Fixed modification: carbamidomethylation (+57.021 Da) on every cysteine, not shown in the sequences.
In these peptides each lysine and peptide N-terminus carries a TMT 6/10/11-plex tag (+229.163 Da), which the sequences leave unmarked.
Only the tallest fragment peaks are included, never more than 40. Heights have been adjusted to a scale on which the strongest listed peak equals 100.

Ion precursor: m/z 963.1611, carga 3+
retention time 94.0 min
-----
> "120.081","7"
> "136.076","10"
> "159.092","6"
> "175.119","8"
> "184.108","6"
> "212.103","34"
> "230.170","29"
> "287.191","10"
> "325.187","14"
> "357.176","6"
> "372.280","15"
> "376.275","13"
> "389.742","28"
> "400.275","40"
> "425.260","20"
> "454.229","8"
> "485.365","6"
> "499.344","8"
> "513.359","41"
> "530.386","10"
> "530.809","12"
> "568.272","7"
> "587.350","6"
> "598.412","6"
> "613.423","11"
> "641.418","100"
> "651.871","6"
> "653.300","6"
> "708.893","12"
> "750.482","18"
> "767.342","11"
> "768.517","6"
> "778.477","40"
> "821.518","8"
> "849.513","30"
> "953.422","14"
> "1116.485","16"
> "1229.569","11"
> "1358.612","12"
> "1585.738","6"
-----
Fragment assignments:
175.12  y1 +R
653.30  y5
767.34  y6 +N
953.42  y7 +W
1116.49  y8 +Y
1229.57  y9 +L
1358.61  y10 +E
1585.74  y12 +NI
287.19  b1 +G
400.28  b2 +I
513.36  b3 +I
641.42  b4 +Q
778.48  b5 +H
389.74  b5 2+
849.51  b6 +A
425.26  b6 2+
530.81  b8 2+ +PN
587.35  b9 2+ +L
651.87  b10 2+ +E
708.89  b11 2+ +N
372.28  a2
485.37  a3
613.42  a4
750.48  a5
821.52  a6
184.11  int(PN-CO)
212.10  int(PN)
325.19  int(PNL)
357.18  int(NLE)
454.23  int(PNLE)
568.27  int(PNLEN)
136.08  immonium Y
159.09  immonium W
230.17  intact tag
Peptide matches:
1. GIIQHAPNLENIELYWNSYNNR (very high, 99%)
PTMs: only the fixed ones | Chemical formula: C127[13C]4H196N35[15N]O38 | Calculated monoisotopic mass: 2886.4616 Da | Share of listed intensity explained: 92% | Cleavages seen: 17 of 21 | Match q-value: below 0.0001 | Protein match: Protein NDRG2 (Ndrg2, Q9QYG0) | Protein positions: 219-240 | Taxon: Mus musculus | Precursor neutral mass: 2886.461 Da | Stretches of unproven order: P7-N8, S18-N21

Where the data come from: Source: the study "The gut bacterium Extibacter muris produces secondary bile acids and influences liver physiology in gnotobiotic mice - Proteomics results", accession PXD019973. The material is from Mus musculus. Sample conditions: material: liver. Protease for the digest: trypsin. The mass spectrometer used for acquisition was Q Exactive HF.